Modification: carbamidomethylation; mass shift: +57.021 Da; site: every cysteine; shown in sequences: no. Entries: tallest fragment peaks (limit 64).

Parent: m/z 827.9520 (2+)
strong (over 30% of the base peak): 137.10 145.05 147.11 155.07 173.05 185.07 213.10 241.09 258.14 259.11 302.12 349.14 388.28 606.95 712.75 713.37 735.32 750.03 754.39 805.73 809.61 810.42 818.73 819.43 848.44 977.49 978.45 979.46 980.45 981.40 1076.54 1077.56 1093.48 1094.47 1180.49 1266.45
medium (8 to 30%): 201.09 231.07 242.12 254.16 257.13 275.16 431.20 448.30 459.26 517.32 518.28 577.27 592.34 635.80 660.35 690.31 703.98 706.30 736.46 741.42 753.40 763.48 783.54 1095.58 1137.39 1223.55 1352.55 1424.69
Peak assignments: y1-H2O at 137.10 | y1 at 155.07 | b2-H2O at 213.10 | b2 at 231.07 | y2 at 254.16 | y10^2 at 606.95 | b6-H2O at 660.35 | y12-H2O^2 at 703.98 | y6 at 735.32 | y13^2 at 763.48 | precursor-H2O^2 at 818.73 | y7 at 848.44 | y8 at 977.49 | y8 M+1 at 978.45 | y9 at 1076.54 | y9 M+1 at 1077.56 | y12 at 1424.69
Proposed peptide: ETPDK(+8.01)VELSK(+8.01)EEVK(+8.01) [very high, 99%]
Modified residues: a heavy SILAC label on K5, a heavy SILAC label on K10 and a heavy SILAC label on K14
Chemical formula: C52[13C]18H119N11[15N]6O27
Error: +0.4 ppm
Matched intensity: 26%
Bonds covered: 9 of 13
Measured neutral mass: 1653.889 Da

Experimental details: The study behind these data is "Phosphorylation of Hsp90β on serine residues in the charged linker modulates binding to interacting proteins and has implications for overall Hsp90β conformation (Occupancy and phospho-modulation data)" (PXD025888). Biological source: Homo sapiens. Instrument | Orbitrap Fusion. Fragment m/z values are accurate only to about 0.5.